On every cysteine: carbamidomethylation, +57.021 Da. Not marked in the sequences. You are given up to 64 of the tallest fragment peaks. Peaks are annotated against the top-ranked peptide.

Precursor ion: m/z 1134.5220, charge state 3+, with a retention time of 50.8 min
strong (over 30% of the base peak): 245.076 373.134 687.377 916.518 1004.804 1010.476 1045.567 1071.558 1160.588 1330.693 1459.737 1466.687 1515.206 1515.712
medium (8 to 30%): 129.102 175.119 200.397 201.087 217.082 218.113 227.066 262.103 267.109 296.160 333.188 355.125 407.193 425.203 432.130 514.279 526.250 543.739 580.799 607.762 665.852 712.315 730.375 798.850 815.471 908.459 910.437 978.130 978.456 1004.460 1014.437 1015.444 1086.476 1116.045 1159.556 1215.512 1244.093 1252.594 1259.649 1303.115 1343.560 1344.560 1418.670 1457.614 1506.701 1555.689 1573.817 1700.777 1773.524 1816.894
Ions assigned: 175.119 [y1]; 333.188 [y3]; 687.377 [y6]; 815.471 [y7]; 916.518 [y8]; 1045.567 [y9]; 1160.588 [y10]; 580.799 [y10^2]; 1259.649 [y11]; 1330.693 [y12]; 665.852 [y12^2]; 1459.737 [y13]; 730.375 [y13^2]; 908.459 [y16^2]; 1116.045 [y20^2]; 1159.556 [y21^2]; 1252.594 [y23^2]; 1303.115 [y24^2]; 1466.687 [y27^2]; 1515.206 [y28^2]; 514.279 [y9-H2O^2]; 1244.093 [y23-NH3^2]; 1506.701 [y28-NH3^2]; 201.087 [internal-AE]; 217.082 [internal-ES]; 227.066 [internal-DE-H2O]; 245.076 [internal-DE]; 296.160 [internal-PPT]; 355.125 [internal-EEN-H2O]; 373.134 [internal-EEN]; 425.203 [internal-PPTE]; 526.250 [internal-PPTET]; 1515.712 [y28^2 iso1]
Rank 1: ATAQPPTETGESSQAEENIEAVDETKPKESAR at M+1 (low, 55%) / ATAQ(deam)PPTETGESSQAEENIEAVDETKPKESAR (very low, 35%)
A deamidated peptide is hard to tell from a heavier isotope of the unmodified one.
Protein match: Neuromodulin (GAP43, P17677)
Residues: 191-222
Organism: Homo sapiens

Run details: The sample comes from Homo sapiens. Recorded for this sample: clinical group: histologically normal; time: adult; material: frontal cortex; extract: basic reversed-phase peptide fractionation; method: basic reversed-phase fractionation, LTQ Orbitrap Elite; fraction: 02. Digested with trypsin. Which fragmentation method? HCD.